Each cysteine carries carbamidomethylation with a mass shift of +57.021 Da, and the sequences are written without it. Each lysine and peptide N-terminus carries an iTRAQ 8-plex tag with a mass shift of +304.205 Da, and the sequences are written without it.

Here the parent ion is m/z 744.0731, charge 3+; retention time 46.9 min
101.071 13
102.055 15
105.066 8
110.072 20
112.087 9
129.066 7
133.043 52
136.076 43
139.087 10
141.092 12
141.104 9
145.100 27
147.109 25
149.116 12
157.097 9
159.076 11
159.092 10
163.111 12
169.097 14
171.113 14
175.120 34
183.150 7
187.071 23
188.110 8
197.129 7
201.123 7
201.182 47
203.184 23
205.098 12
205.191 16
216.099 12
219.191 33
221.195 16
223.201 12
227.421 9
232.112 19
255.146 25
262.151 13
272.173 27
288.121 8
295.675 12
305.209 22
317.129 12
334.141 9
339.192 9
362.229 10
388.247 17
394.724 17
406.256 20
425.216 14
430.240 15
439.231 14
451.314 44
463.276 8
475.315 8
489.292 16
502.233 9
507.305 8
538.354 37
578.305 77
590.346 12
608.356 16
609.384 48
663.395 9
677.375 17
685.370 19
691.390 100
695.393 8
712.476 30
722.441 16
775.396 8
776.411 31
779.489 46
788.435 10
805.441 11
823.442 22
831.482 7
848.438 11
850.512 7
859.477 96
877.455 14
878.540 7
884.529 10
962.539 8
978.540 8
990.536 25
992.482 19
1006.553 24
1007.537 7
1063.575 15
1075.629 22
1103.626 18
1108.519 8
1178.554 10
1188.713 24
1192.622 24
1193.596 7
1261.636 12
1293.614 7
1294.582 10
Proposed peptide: TGDLPAFGECVGIASK
P(correct): 99%
Lower-ranked matches: none
Chemical formula: C84[13C]14H160N24[15N]2O30S | Calculated monoisotopic mass: 2229.1925 Da | Precursor error: +2.2 ppm | Matched intensity: 36% | Backbone bonds with an ion: 14 of 15 | Observed mass: 2229.197 Da | Residues whose order the peaks leave open: G12-I13
Identified fragments: [(451.314, "y1"), (538.354, "y2"), (609.384, "y3"), (779.489, "y5"), (878.540, "y6"), (406.256, "b1"), (463.276, "b2"), (578.305, "b3"), (691.390, "b4"), (788.435, "b5"), (859.477, "b6"), (1006.553, "b7"), (1063.575, "b8"), (1192.622, "b9"), (663.395, "a4"), (831.482, "a6"), (317.129, "int. CVG"), (334.141, "int. FGE"), (102.055, "immonium E"), (133.043, "immonium C(cam)"), (305.209, "cleaved tag")]

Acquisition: The sample was prepared from Capra hircus. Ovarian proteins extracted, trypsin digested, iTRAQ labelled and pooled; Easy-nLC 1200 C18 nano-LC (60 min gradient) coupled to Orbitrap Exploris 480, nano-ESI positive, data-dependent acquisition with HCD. Digestion of the proteins employed trypsin.